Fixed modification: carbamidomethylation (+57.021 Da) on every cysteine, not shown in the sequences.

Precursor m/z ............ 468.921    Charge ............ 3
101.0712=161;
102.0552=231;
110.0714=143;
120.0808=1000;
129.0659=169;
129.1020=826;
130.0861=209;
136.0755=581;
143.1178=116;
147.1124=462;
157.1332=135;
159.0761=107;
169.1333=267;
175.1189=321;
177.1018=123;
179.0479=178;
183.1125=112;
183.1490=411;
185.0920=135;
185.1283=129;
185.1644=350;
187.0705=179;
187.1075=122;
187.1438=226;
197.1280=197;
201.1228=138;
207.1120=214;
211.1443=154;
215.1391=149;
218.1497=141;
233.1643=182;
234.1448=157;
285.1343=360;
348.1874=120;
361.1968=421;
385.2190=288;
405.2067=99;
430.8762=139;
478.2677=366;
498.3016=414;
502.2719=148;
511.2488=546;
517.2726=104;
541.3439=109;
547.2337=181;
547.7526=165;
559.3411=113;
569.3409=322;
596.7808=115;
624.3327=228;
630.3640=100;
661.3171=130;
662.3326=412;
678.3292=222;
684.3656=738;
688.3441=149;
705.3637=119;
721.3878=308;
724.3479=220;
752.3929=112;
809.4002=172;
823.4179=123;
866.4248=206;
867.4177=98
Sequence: REVLADPLYNSK
Assignment confidence: near certain, 99%
Other possibilities: none
Modifications: none
Theoretical neutral mass: 1403.7409 Da
Explained intensity: 39%
Cleavages seen: 9 of 11
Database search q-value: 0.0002
Measured neutral mass: 1403.741 Da
Order not fixed by the main ion series: R1-V3
Marked peaks:
102.0552 → imm(E)
129.1020 → y1-H2O
130.0861 → y1-NH3
136.0755 → imm(Y)
147.1124 → y1
234.1448 → y2
348.1874 → y3
361.1968 → y6++
385.2190 → b3
498.3016 → b4
511.2488 → y4
541.3439 → a5
569.3409 → b5
624.3327 → y5
684.3656 → b6
721.3878 → y6

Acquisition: Protease used: trypsin.